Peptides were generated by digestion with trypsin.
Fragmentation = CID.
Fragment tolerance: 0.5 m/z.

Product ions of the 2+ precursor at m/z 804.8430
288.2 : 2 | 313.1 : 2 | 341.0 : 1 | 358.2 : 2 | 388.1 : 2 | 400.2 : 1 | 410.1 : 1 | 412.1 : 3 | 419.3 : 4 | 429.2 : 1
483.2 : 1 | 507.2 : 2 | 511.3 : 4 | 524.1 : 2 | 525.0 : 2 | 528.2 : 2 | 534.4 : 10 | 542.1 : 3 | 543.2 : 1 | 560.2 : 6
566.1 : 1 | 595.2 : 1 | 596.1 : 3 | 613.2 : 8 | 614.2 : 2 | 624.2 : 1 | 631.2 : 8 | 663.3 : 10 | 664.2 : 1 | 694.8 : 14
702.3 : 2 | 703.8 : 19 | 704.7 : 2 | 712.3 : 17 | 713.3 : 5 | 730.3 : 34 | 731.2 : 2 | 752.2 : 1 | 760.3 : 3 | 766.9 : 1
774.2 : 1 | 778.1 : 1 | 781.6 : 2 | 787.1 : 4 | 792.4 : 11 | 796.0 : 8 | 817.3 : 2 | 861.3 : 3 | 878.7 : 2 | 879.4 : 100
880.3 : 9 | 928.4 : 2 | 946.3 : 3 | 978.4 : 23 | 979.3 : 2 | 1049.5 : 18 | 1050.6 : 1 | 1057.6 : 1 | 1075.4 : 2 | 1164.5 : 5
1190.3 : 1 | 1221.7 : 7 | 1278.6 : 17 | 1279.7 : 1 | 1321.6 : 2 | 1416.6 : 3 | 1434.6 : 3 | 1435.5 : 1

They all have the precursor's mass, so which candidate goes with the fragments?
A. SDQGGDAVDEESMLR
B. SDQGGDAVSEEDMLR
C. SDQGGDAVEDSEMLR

Answer: B
Matching the b and y ions to the spectrum gives 17 for A, 23 for B and 17 for C.

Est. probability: 99%
Assignments:
288.2 y2 +LR
419.3 y3 +M
534.4 y4 +D
663.3 y5 +E
792.4 y6 +E
879.4 y7 +S
978.4 y8 +V
1049.5 y9 +A
1164.5 y10 +D
1278.6 y12 +GG
703.8 y13++ +Q
560.2 b6
631.2 b7 +A
730.3 b8 +V
946.3 b10 +SE
1075.4 b11 +E
1321.6 b13 +DM
1434.6 b14 +L
861.3 y7-H2O
694.8 y13-H2O++
542.1 b6-H2O
613.2 b7-H2O
712.3 b8-H2O
1416.6 b14-H2O
702.3 a8
796.0 precursor-H2O++
664.2 y5 isotope
731.2 b8 isotope
880.3 y7 isotope
979.3 y8 isotope
1050.6 y9 isotope
1279.7 y12 isotope
1435.5 b14 isotope